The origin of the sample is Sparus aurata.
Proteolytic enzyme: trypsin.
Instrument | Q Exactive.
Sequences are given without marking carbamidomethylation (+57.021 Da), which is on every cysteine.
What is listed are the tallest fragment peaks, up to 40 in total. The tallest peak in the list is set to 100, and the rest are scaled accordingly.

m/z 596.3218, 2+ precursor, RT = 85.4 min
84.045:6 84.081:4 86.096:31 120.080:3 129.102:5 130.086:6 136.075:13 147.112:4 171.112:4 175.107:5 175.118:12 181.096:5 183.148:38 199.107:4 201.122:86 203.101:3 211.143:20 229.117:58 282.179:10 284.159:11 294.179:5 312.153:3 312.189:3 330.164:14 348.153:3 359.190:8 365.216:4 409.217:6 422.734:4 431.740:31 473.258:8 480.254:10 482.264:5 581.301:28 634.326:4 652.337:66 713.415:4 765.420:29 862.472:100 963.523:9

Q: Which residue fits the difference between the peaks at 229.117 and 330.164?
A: A difference of 101.047 is observed; it matches threonine (T), residue mass 101.048.

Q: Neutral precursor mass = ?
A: The m/z less the proton mass (1.00728), all multiplied by 2, is 1190.629 Da.

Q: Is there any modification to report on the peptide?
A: No modification to report.

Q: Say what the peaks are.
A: {"y1": 175.12, "y3": 409.22, "y4": 480.25, "y5": 581.30, "y6": 652.34, "y7": 765.42, "y8": 862.47, "y8++": 431.74, "y9": 963.52, "y9++": 482.26, "b2": 229.12, "b3": 330.16, "y6-H2O": 634.33, "y8-H2O++": 422.73, "y9-H2O++": 473.26, "b3-H2O": 312.15, "a2": 201.12, "int TP-CO": 171.11, "int TP-H2O": 181.10, "int PL-CO": 183.15, "int TP": 199.11, "int PL": 211.14, "int PLA": 282.18, "int LTP-H2O": 294.18, "int LTP": 312.19, "Imm-L/I": 86.10, "Imm-Y": 136.08}

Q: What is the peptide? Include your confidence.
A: DLTPLATAYAR
Probability: 0.99
Next best: none

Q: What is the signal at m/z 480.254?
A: m/z: 480.254 | Ion: y4 | Description: the last 4 residues (AYAR), charge 1+

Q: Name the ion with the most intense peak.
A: The peak at m/z 862.472 is the ion y8, which here means the last 8 residues (PLATAYAR), charge 1+.